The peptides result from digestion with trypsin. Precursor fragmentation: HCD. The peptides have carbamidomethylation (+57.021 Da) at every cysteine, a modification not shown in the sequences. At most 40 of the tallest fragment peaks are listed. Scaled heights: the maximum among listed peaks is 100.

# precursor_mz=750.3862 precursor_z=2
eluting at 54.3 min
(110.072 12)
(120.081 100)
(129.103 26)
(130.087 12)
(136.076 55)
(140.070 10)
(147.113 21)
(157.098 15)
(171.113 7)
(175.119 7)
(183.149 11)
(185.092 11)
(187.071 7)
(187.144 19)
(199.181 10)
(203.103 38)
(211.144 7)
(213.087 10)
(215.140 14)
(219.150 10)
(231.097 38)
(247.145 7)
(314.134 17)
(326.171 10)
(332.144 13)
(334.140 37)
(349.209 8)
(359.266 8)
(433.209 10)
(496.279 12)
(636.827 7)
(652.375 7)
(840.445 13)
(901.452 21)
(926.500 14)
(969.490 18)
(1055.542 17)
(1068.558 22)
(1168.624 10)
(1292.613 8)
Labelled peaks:
147.11 y1
359.27 y3
926.50 y7
1055.54 y8
1168.62 y9
231.10 b2
332.14 b3
129.10 y1-H2O
130.09 y1-NH3
213.09 b2-H2O
314.13 b3-H2O
203.10 a2
187.14 int(TL-CO)
215.14 int(TL)
120.08 immonium F
136.08 immonium Y
Possible peptides: {"TETLEFQYELVK": 0.99}
Mods: none | Elemental formula: C69H106N14O23 | Calculated mass: 1498.7555 Da | Precursor mass error: +1.5 ppm | Matched intensity: 59% | Measured neutral mass: 1498.758 Da | Order not fixed by the main ion series: T1-E2, F6-E9, L10-V11
Looks chimeric with: ADFVVESTGVFTTK, charge 2, m/z 750.89; its peaks: b2 187.07, b3 334.14, y3 349.21, b4 433.21, y4 496.28, y8 840.45, y9 969.49, y10 1068.56